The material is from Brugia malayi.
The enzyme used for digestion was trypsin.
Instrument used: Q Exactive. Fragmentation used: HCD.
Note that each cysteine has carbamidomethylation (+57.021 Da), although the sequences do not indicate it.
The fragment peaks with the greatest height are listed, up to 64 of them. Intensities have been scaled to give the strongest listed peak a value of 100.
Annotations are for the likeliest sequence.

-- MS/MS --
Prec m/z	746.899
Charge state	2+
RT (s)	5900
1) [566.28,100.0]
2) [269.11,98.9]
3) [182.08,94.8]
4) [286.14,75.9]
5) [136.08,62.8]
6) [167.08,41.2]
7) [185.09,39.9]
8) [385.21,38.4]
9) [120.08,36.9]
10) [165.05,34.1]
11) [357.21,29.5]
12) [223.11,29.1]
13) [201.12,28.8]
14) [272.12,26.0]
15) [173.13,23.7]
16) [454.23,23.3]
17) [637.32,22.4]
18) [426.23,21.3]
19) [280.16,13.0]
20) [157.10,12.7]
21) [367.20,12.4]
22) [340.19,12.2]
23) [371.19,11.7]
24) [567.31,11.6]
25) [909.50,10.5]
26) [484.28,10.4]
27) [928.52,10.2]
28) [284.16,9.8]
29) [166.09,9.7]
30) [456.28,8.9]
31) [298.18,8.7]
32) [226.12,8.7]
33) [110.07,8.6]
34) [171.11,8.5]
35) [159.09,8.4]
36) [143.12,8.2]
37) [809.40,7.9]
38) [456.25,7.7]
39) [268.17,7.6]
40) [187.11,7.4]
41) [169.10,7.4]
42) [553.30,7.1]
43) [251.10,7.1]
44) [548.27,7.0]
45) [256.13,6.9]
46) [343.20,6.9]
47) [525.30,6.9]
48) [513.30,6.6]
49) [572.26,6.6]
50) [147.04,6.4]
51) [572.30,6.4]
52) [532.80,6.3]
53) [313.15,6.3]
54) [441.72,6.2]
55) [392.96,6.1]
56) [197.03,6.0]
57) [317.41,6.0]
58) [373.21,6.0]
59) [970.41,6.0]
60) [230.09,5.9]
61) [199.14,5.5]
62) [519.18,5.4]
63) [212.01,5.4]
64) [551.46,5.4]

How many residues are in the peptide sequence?
Number of residues: 15.

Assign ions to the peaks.
y5 at 566.28, y2 at 269.11, y1 at 182.08, b3 at 286.14, Y immonium at 136.08, int. PS-H2O at 167.08, int. PS at 185.09, b4 at 385.21, a4 at 357.21, int. SI at 201.12, int. GDV at 272.12, int. SI-CO at 173.13, y6 at 637.32, int. PSI-H2O at 280.16, int. PS-CO at 157.10, b4-H2O at 367.20, int. GDVV at 371.19, b10-H2O at 909.50, b5 at 484.28, a5 at 456.28, int. PSI at 298.18, b2 at 171.11, a2 at 143.12, y8 at 809.40, int. VS at 187.11, int. AP at 169.10, b6-H2O at 553.30, y2-H2O at 251.10, y5-H2O at 548.27, int. APS at 256.13, int. SITA at 373.21, int. VV at 199.14

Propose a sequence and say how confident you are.
  LGDVVSITAAPSISY (99%)

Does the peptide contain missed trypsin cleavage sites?
Zero.

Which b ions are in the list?
b2, b3, b4 and b5.

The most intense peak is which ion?
The peak at m/z 566.28 is y5: the last 5 residues (PSISY), charge 1+.

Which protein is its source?
vesicle-fusing ATPase (Bm1994, A0A0J9XXY9), residues 102 to 116.